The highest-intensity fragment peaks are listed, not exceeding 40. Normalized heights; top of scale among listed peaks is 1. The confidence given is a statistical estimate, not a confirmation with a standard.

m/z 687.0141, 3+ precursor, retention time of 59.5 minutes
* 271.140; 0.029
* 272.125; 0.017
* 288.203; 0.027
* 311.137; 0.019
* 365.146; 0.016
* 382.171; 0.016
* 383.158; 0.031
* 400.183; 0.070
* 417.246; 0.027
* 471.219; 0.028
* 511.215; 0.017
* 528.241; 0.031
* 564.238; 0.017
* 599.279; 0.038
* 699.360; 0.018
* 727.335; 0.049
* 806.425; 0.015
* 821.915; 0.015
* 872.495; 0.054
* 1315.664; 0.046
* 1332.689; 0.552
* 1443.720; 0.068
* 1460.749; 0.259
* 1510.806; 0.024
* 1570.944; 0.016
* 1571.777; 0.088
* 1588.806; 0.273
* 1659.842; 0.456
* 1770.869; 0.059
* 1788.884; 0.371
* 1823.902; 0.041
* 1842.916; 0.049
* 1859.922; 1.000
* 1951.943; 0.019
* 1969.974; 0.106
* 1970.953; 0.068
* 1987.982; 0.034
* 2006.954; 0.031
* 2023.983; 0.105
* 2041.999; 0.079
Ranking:
- AQAEAQQPTFDALRDELR (99%)
Source protein: Plectin (PLEC, Q15149)
Protein positions: 1274-1291
Organism: Homo sapiens
Residues whose order the peaks leave open: P8-D11, A12-D15, L17-R18
Assigned peaks:
* 271.140; 0.029 = b3+
* 272.125; 0.017 = int(AEA)
* 288.203; 0.027 = y2+
* 311.137; 0.019 = n/a
* 365.146; 0.016 = n/a
* 382.171; 0.016 = b4-H2O+
* 383.158; 0.031 = b4-NH3+
* 400.183; 0.070 = b4+
* 417.246; 0.027 = y3+
* 471.219; 0.028 = b5+
* 511.215; 0.017 = n/a
* 528.241; 0.031 = n/a
* 564.238; 0.017 = n/a
* 599.279; 0.038 = b6+
* 699.360; 0.018 = n/a
* 727.335; 0.049 = b7+
* 806.425; 0.015 = n/a
* 821.915; 0.015 = y14-NH3++
* 872.495; 0.054 = y7+
* 1315.664; 0.046 = y11-NH3+
* 1332.689; 0.552 = y11+
* 1443.720; 0.068 = y12-NH3+
* 1460.749; 0.259 = y12+
* 1510.806; 0.024 = n/a
* 1570.944; 0.016 = n/a
* 1571.777; 0.088 = y13-NH3+
* 1588.806; 0.273 = y13+
* 1659.842; 0.456 = y14+
* 1770.869; 0.059 = y15-H2O+
* 1788.884; 0.371 = y15+
* 1823.902; 0.041 = n/a
* 1842.916; 0.049 = n/a
* 1859.922; 1.000 = y16+
* 1951.943; 0.019 = n/a
* 1969.974; 0.106 = y17-H2O+
* 1970.953; 0.068 = y17-NH3+
* 1987.982; 0.034 = y17+
* 2006.954; 0.031 = n/a
* 2023.983; 0.105 = n/a
* 2041.999; 0.079 = n/a

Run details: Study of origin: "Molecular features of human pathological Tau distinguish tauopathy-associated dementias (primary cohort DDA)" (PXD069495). Material from Homo sapiens was analysed. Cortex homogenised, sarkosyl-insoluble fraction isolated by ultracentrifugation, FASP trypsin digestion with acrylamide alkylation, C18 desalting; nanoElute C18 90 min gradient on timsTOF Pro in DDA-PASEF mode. Cleavage enzyme: trypsin. Data acquired on timsTOF Pro.